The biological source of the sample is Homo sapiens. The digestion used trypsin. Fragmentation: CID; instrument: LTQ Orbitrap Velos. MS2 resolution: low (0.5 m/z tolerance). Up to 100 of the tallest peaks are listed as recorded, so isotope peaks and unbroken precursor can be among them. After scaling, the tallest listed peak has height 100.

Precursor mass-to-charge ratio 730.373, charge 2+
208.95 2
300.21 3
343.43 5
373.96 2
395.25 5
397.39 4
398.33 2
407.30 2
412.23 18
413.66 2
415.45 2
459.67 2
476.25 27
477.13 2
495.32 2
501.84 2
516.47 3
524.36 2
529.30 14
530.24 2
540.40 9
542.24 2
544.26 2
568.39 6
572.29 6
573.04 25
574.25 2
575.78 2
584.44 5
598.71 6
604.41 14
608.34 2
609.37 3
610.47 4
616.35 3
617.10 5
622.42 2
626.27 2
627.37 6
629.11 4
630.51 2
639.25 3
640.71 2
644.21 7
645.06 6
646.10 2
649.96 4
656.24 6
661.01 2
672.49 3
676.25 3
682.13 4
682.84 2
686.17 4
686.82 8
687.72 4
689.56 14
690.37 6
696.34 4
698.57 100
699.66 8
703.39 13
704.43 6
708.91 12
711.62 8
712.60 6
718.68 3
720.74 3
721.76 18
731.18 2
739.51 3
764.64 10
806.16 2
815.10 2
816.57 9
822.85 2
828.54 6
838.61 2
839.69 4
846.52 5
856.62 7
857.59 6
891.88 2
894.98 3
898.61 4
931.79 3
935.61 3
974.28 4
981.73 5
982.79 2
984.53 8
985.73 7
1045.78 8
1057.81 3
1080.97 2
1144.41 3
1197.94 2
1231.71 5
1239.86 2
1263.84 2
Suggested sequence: PMSVNDIVKPGM[Oxidation]R (high)
Mods: oxidation on M12 | Molecular formula: C61H106N18O19S2 | Intensity explained: 27% | Backbone bonds with an ion: 7 of 12 | Protein's organism: Homo sapiens | Observed mass: 1458.731 Da | Termini: one end was not made by the enzyme
Explained peaks:
y4 476.25
y4 iso1 477.13
b5 529.30
b5 iso1 530.24
y10²⁺ 573.04
y5 604.41
b6-H2O 626.27
b6-NH3 627.37
y6 703.39
y6 iso1 704.43
parent-H2O²⁺ 721.76
y7 816.57
b8 856.62
b9 984.53
y11 1231.71